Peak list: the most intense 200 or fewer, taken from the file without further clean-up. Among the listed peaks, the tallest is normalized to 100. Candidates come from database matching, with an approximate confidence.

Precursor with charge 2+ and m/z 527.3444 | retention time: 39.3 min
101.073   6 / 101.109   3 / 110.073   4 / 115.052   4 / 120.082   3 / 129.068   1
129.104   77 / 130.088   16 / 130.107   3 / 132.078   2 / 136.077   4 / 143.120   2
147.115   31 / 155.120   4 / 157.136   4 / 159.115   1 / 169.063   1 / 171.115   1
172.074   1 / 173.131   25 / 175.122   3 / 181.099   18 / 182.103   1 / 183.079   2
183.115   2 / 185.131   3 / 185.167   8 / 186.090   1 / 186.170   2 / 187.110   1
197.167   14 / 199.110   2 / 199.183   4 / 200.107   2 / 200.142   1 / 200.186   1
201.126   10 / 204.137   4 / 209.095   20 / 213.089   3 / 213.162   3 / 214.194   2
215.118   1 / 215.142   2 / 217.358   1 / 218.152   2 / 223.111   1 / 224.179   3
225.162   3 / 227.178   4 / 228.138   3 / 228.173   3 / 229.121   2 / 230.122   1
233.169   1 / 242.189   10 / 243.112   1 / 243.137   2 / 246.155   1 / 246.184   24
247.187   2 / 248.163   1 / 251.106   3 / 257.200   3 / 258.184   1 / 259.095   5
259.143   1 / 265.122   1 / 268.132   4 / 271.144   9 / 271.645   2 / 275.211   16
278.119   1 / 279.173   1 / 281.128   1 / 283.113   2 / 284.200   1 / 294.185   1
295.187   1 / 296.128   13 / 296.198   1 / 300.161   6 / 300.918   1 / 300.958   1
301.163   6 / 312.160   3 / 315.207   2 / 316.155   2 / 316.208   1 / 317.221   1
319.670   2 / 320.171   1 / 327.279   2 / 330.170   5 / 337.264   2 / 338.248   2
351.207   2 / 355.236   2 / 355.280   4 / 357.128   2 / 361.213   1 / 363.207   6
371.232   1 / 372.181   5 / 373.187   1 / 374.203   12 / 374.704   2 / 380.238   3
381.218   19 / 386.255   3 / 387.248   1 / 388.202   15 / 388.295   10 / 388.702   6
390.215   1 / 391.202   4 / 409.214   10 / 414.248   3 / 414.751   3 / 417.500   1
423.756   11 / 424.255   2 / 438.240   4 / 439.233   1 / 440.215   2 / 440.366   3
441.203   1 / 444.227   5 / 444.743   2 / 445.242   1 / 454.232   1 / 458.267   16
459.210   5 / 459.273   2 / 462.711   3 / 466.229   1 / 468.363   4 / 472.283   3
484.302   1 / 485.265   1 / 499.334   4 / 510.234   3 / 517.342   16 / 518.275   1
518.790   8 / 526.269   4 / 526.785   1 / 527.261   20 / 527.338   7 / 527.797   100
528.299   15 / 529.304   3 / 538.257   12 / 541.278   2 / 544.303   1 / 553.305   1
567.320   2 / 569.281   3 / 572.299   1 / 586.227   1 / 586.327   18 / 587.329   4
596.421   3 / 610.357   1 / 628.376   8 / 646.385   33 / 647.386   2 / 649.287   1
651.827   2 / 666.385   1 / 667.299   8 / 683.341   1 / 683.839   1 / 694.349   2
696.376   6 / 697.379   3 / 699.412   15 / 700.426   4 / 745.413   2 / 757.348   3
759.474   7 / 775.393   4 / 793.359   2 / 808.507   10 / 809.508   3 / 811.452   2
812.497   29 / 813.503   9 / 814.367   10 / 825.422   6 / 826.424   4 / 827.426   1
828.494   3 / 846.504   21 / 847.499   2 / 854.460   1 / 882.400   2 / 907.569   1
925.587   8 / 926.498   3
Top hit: KILIGAPDVK (0.99)
PTMs: none
Chemical formula: C49H88N12O13
Precursor neutral mass: 1052.674 Da
Order taken from the database: G5-A6
Explained peaks:
- 101.109: a1
- 129.104: y1-H2O
- 130.088: y1-NH3
- 130.107: y1-H2O iso1
- 147.115: y1
- 214.194: a2
- 224.179: b2-H2O
- 225.162: b2-NH3
- 228.173: y2-H2O
- 242.189: b2
- 246.184: y2
- 247.187: y2 iso1
- 284.200: int. LIG
- 312.160: int. PDV
- 327.279: a3
- 337.264: b3-H2O
- 338.248: b3-NH3
- 355.236: int. LIGA
- 361.213: y3
- 440.366: a4
- 458.267: y4
- 459.273: y4 iso1
- 468.363: b4
- 586.327: y6
- 587.329: y6 iso1
- 596.421: b6
- 699.412: y7
- 808.507: b8
- 809.508: b8 iso1
- 812.497: y8
- 813.503: y8 iso1
- 907.569: b9
- 925.587: y9

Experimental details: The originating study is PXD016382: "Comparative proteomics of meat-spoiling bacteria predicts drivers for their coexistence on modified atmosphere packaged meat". Sample details: material: bacterial cells; medium: meat simulation medium; time: exponential growth phase. Digestion protease: trypsin. Acquisition: HCD on Q Exactive HF-X.